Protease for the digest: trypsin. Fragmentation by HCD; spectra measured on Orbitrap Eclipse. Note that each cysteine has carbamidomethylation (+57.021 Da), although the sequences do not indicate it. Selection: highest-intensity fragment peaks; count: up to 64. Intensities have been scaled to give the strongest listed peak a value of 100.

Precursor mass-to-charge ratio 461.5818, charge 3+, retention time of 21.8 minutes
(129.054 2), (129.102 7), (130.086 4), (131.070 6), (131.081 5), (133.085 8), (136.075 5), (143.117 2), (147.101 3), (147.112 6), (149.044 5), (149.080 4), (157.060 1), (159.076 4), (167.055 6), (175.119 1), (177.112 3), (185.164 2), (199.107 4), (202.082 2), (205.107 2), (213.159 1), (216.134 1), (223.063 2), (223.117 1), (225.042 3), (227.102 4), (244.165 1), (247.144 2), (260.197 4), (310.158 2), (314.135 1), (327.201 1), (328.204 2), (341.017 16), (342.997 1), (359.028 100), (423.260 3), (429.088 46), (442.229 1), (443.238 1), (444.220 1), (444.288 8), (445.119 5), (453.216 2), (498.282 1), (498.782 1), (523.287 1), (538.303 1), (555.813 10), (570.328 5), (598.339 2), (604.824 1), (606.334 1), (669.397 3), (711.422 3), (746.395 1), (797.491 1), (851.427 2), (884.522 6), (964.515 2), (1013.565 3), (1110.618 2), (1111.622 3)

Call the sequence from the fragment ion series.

Taking the precursor at m/z 461.5818 with its charge of 3+, we get a neutral mass of 1381.724 Da.

The y-ion series, read from the C-terminus, with a start of 19.018 (water plus a proton):
y1 147.112: +128.094 = K
y2 260.197: +113.085 = L/I
y3 423.260: +163.063 = Y
y4 570.328: +147.068 = F
y5 669.397: +99.069 = V
y6 797.491: +128.094 = K
y7 884.522: +87.031 = S
y8 1013.565: +129.043 = E
y9 1110.618: +97.053 = P
Whole peptide (MH+) minus the last y ion: 272.11 = an unread stretch

These singly charged ions give only part of the sequence: [272.11]PESKVFYLK. I and L are not distinguished.

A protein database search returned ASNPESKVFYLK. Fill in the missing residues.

- ASN: calculated 272.112, observed 272.11
Calculated mass 1381.724 Da; observed 1381.724 Da.

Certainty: 0.99
Interpreted peaks: 129.102 (y1-H2O), 130.086 (y1-NH3), 131.081 (a2), 136.075 (imm. Y), 147.112 (y1), 159.076 (b2), 260.197 (y2), 423.260 (y3), 498.282 (y8-H2O++), 498.782 (y8-H2O++ 13C), 555.813 (y9++), 570.328 (y4), 669.397 (y5), 797.491 (y6), 884.522 (y7), 1013.565 (y8), 1110.618 (y9), 1111.622 (y9 13C)